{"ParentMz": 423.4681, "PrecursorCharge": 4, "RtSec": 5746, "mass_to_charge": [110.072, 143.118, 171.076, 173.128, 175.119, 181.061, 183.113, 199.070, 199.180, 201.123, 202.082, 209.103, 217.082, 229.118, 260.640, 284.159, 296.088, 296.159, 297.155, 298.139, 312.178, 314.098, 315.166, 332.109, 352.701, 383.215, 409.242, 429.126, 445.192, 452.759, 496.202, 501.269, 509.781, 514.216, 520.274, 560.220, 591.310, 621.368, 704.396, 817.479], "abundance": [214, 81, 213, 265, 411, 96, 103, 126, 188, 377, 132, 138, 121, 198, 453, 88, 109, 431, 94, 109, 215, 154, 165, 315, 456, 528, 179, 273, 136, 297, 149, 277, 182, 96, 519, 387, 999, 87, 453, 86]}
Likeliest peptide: (fo)-LSTDDLNSLIAHAHR
Estimated probability: 50%
Next best: LST(fo)DDLNSLIAHAHR - 15%; LS(fo)TDDLNSLIAHAHR - 15%
The doubt is over which residue is modified.
Labelled peaks (first sequence):
- 591.310: y5
- 383.215: y3
- 520.274: y4
- 352.701: y6²⁺
- 704.396: y6
- 260.640: y4²⁺
- 296.159: y5²⁺
- 175.119: y1
- 560.220: b5
- 201.123: a2
- 332.109: int TDD
- 452.759: y8²⁺
- 501.269: y9-NH3²⁺
- 312.178: y2
- 110.072: immonium H
- 229.118: b2
- 509.781: y9²⁺
- 409.242: y7²⁺
- 315.166: int LNS
- 314.098: int TDD-H2O
- 209.103: int AH
- 445.192: b4
- 202.082: int NS
- 199.070: int TD-H2O
- 217.082: int TD
- 297.155: int LNS-H2O
- 817.479: y7

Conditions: Material from Mus musculus was analysed. Conditions of this sample: genotype: wild type; material: heart; extract: integral membrane fraction (carbonate-extracted); time: adult. Enzymatic digestion was performed using trypsin.